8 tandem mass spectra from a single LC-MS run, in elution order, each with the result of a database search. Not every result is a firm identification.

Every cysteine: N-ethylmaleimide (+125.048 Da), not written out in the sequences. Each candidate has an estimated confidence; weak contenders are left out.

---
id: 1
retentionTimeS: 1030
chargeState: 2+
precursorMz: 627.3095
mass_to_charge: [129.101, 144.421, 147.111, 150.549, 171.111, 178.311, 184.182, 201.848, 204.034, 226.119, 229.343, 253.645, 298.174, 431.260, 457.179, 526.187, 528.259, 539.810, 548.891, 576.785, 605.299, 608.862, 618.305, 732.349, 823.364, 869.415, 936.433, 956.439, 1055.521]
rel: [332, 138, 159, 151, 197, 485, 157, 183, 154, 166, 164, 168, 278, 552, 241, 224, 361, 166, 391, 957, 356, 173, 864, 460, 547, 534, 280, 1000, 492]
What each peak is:
129.101: y1-H2O
147.111: y1
171.111: a2
298.174: b3
431.260: y4
528.259: y10 2+
576.785: y11 2+
618.305: parent-H2O 2+
732.349: y7
823.364: b8
869.415: y8
936.433: b9
956.439: y9
1055.521: y10
Proposed sequence: TPVSHGEDLGNK (0.99)
Modifications: none; Precursor mass error: -0.3 ppm; Cleavage: one end was not made by the enzyme; Order not fixed by the main ion series: G6-D8, G10-N11

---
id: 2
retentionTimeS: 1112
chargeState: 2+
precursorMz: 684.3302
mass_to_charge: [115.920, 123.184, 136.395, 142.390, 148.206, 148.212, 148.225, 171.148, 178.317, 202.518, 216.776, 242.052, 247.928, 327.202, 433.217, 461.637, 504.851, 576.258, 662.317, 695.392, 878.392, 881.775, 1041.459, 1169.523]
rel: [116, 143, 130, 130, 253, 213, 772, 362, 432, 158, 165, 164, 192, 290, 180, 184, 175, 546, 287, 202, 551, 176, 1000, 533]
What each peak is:
171.148: a2
327.202: b3
433.217: y4
576.258: y10-H2O 2+
662.317: y6
878.392: y8
1041.459: y9
1169.523: y10
Proposed sequence: VVQYSETQGSNR (0.90)
Modifications: none; Precursor mass error: -1.4 ppm; Organism: Rhodotorula toruloides; Cleavage: one end was not made by the enzyme; Order not fixed by the main ion series: S5-E6, T7-Q8, G9-R12

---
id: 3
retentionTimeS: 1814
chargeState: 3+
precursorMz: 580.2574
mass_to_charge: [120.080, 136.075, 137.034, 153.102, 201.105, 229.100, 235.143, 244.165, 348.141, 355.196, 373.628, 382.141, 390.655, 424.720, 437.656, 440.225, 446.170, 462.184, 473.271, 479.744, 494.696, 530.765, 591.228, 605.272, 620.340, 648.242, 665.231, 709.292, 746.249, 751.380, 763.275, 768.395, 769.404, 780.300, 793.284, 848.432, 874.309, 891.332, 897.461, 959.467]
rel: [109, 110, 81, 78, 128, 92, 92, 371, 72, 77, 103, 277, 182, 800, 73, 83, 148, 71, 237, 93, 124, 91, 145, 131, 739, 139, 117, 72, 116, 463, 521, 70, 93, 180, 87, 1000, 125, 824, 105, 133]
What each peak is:
120.080: F immonium
201.105: internal PM-CO
229.100: internal PM
244.165: y2
348.141: b3
355.196: y3-NH3
373.628: b7-NH3 2+
382.141: b7 2+
424.720: y7 2+
437.656: b8-NH3 2+
446.170: b8 2+
462.184: b4
473.271: y4
479.744: y8-H2O 2+
494.696: b9 2+
591.228: b5
605.272: internal PMFTQ
620.340: y5
648.242: b6
746.249: b7-NH3
751.380: y6
763.275: b7
848.432: y7
874.309: b8-NH3
891.332: b8
959.467: y8-NH3
Proposed sequence: HGH[Oxidation]NEGDQPMFTQPK (0.35); alternatively H[Oxidation]GHNEGDQPMFTQPK (0.35)

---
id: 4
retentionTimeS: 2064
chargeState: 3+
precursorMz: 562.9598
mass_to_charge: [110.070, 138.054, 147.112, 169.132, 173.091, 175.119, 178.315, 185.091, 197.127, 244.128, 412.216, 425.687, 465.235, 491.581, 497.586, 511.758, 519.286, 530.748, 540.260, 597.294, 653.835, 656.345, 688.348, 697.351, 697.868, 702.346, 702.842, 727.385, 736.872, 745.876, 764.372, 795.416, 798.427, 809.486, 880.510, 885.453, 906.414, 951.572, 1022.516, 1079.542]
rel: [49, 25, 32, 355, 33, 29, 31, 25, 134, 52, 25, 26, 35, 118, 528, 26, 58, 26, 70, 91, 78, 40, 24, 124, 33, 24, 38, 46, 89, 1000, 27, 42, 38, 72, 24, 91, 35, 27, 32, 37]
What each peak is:
110.070: H immonium
169.132: a2
173.091: internal TA
175.119: y1
185.091: internal PS
197.127: b2
244.128: internal TAA
465.235: y14 3+
497.586: y15 3+
511.758: y10 2+
519.286: y5
540.260: y11 2+
597.294: y12 2+
653.835: y13 2+
656.345: y6
688.348: y14-H2O 2+
697.351: y14 2+
727.385: y7
736.872: y15-H2O 2+
745.876: y15 2+
795.416: y16 2+
798.427: y8
885.453: y9
1022.516: y10
1079.542: y11
Proposed sequence: PVPSINGHSAAHTAATR (0.99)
Modifications: none; Precursor mass error: -1.3 ppm; Cleavage: one end was not made by the enzyme; Order not fixed by the main ion series: T13-T16

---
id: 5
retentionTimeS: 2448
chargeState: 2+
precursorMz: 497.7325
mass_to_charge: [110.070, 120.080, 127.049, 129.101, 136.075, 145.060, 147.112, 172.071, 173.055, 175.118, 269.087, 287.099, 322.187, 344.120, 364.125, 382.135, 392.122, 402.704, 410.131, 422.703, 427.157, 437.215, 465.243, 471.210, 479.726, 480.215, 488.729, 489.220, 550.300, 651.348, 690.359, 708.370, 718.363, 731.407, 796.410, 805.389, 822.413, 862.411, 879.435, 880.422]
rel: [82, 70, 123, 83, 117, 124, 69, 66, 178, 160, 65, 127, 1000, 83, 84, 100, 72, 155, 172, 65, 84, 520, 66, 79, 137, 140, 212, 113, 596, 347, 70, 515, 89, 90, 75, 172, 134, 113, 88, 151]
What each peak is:
120.080: F immonium
145.060: a2
172.071: internal GN
173.055: b2
175.118: y1
269.087: b3-H2O
287.099: b3
322.187: y2
344.120: b4
402.704: y7-H2O 2+
427.157: b5-H2O
437.215: y3
488.729: parent-H2O 2+
489.220: parent-NH3 2+
550.300: y4
651.348: y5
690.359: y6-H2O
708.370: y6
805.389: y7-NH3
822.413: y7
862.411: y8-NH3
879.435: y8
Proposed sequence: N[Deamidated]GNGTIDFR (0.98)
Modifications: deamidation on N1; Precursor mass error: -1.1 ppm; Order not fixed by the main ion series: none

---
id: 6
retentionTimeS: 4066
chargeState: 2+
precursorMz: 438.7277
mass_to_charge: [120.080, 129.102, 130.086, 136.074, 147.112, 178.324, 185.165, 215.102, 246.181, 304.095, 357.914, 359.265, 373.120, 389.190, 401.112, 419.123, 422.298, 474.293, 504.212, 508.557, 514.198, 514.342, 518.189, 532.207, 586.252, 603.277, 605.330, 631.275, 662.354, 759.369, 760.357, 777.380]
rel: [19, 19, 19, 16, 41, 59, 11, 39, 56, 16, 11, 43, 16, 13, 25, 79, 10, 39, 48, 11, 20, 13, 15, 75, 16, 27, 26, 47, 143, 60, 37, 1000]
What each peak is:
129.102: y1-H2O
130.086: y1-NH3
147.112: y1
215.102: b2
246.181: y2
304.095: internal DGM
359.265: y3
389.190: y7 2+
419.123: internal DGMD
474.293: y4
518.189: b5
603.277: a6
605.330: y5
631.275: b6
662.354: y6
759.369: y7-H2O
760.357: y7-NH3
777.380: y7
Proposed sequence: VDGMDIVK (0.99)
Modifications: none; Precursor mass error: -1.6 ppm; Cleavage: one end was not made by the enzyme; Order not fixed by the main ion series: none

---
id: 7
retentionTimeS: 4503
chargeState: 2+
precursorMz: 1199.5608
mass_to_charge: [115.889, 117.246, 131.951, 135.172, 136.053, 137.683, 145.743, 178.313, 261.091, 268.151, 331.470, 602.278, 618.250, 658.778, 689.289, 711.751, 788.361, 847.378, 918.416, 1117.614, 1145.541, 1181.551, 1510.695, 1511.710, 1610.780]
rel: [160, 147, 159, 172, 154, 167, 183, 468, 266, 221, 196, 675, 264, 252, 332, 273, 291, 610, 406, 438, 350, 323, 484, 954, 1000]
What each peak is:
261.091: b2
602.278: y5
618.250: b5
689.289: b6
788.361: b7
847.378: y8
918.416: y9
1145.541: y11
1510.695: y14
1511.710: y14 isotope
Proposed sequence: MEELDAVVTTYNIATGSPDDQK via the M+1 peak (0.90)
Modifications: none; Order not fixed by the main ion series: M1-E2, E3-D5, T9-Y11, N12-I13, T15-S17, P18-K22

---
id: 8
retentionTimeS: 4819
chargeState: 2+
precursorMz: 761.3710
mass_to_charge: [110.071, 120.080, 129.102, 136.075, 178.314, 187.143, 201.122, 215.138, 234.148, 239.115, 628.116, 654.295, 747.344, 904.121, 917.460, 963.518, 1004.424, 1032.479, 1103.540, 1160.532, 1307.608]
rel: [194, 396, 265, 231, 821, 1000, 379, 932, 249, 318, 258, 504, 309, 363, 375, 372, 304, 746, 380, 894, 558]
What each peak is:
120.080: F immonium
187.143: a2
201.122: internal LS
215.138: b2
654.295: y12 2+
747.344: y6
917.460: y8
1032.479: y9
1160.532: y11
1307.608: y12
Proposed sequence: TLFGAN[Deamidated]GLSLSGCR (0.90)
Modifications: deamidation on N6; Precursor mass error: -1.2 ppm; Organism: Rhodotorula toruloides; Order not fixed by the main ion series: T1-L2, G4-A5, G7-L8, S9-R14

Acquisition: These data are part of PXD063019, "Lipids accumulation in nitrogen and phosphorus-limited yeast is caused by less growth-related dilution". Species listed for the study: Yarrowia lipolytica and Rhodotorula toruloides. Sample conditions: strain: IFO0880; material: cells; method: label-free data-dependent acquisition, Orbitrap Fusion Lumos. Protease for the digest: trypsin. Peptide fragmentation: HCD.